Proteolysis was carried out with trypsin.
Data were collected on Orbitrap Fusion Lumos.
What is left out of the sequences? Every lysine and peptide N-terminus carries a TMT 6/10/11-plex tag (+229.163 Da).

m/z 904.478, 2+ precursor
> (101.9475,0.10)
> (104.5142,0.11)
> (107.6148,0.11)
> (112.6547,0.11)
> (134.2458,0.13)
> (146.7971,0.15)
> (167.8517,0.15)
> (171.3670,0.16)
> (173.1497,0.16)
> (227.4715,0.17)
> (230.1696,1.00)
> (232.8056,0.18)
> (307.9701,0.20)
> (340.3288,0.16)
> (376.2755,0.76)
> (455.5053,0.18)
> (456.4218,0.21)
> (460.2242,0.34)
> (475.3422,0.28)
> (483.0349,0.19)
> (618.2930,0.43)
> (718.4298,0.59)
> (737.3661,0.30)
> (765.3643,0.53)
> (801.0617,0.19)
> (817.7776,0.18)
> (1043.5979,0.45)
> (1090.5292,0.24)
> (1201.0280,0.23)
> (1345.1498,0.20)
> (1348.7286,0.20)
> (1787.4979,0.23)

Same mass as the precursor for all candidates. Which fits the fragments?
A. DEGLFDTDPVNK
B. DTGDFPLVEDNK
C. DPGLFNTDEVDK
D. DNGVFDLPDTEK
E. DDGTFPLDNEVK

E.

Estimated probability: 0.99
Interpreted peaks: 230.1696 [whole tag]; 376.2755 [y1]; 718.4298 [y4]; 765.3643 [b5]; 1043.5979 [y7]; 618.2930 [b4]; 460.2242 [b2]; 737.3661 [a5]; 475.3422 [y2]; 1090.5292 [b8]; 1348.7286 [y10]